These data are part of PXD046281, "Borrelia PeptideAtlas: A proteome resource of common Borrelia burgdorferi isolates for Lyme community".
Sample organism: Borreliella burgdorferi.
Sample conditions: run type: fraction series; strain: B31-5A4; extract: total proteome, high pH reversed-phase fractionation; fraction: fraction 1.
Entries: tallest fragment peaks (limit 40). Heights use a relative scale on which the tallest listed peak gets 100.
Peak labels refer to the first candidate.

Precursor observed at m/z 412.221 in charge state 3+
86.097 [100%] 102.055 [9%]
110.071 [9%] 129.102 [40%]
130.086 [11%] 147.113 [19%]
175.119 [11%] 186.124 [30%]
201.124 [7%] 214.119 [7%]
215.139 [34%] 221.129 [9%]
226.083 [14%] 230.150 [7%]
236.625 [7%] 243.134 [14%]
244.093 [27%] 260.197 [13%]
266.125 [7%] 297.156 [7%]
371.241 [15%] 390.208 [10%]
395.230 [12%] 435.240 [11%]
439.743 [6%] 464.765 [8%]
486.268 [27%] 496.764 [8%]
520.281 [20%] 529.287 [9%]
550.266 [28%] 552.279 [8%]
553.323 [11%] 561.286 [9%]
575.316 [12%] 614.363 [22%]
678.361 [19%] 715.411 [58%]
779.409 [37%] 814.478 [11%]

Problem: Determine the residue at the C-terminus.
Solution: That is arginine (R).

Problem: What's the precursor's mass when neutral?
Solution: Neutral mass: 1233.641 Da; formula: (m/z − 1.00728) × 3.

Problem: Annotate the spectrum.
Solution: imm. L/I 86.097, y6-CH4SO+ 715.411, y6+ 779.409, a2+ 215.139, internal-NV-CO 186.124, y4+ 550.266, y4-CH4SO+ 486.268, internal-EN 244.093, y5-CH4SO+ 614.363, y5+ 678.361, y3-CH4SO+ 371.241, b2+ 243.134, internal-EN-H2O 226.083, y3+ 435.240, y1+ 175.119, y7-CH4SO+ 814.478, y6++ 390.208, imm. E 102.055, y9++ 561.286, y9-CH4SO++ 529.287, y8++ 496.764, y8-CH4SO++ 464.765, y9-H2O++ 552.279, internal-VT 201.124, internal-NV 214.119, internal-TK 230.150, y7++ 439.743

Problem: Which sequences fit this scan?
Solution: IENVTKDLM(ox)R [secure, 99%]

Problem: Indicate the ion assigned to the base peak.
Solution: The ion imm. L/I gives the peak at m/z 86.097; it corresponds to the immonium ion of leucine or isoleucine.

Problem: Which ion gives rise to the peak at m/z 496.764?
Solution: m/z: 496.764 | Ion: y8++ | Description: the last 8 residues (NVTKDLMR), charge 2+

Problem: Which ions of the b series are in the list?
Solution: b2.

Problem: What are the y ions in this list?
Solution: y1, y3, y4, y5, y6, y7, y8 and y9.